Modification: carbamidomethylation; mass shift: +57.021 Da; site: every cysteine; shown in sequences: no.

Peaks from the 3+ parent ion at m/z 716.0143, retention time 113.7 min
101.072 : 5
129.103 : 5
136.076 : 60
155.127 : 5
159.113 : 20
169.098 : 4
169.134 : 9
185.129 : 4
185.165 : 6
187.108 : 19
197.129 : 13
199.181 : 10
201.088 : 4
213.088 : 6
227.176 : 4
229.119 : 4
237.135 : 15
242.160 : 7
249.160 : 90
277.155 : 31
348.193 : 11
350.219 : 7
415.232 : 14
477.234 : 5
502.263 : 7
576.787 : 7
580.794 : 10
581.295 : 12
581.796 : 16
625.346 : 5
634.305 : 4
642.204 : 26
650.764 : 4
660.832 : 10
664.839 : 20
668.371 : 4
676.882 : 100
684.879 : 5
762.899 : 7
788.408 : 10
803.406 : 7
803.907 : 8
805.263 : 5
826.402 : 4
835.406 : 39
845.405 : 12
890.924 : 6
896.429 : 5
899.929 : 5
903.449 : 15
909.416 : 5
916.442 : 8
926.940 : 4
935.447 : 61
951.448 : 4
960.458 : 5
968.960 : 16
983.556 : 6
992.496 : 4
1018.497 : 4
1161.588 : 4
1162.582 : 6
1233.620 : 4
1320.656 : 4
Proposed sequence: YIAEPSMHSM[Oxidation]PAVTLSPNGK
P(correct): 60%
Next best: YIAEPSM[Oxidation]HSMPAVTLSPNGK (30%)
Measured neutral mass: 2145.021 Da
Ions assigned (first sequence): y1-H2O = 129.103; imm(Y) = 136.076; internal-PA = 169.098; internal-IA = 185.129; y2-NH3 = 187.108; internal-AE = 201.088; a2 = 249.160; b2 = 277.155; b3 = 348.193; y4 = 415.232; b4 = 477.234; y5 = 502.263; y16-CH4SO++ = 803.406; y16-CH4SO++ M+1 = 803.907; y16-H2O++ = 826.402; y16++ = 835.406; y17-H2O++ = 890.924; y17++ = 899.929; y18-CH4SO++ = 903.449; y18-NH3++ = 926.940; y18++ = 935.447; y10 = 983.556

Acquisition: Sample species: Homo sapiens. Experimental condition: material: cells; strain: 143B.TK- and its rho0 derivative (mixed); method: SILAC labelling, Q Exactive; silac mix: rho0 cells versus parental 143B.TK- cells. Digestion was done with trypsin. Fragmentation technique: HCD.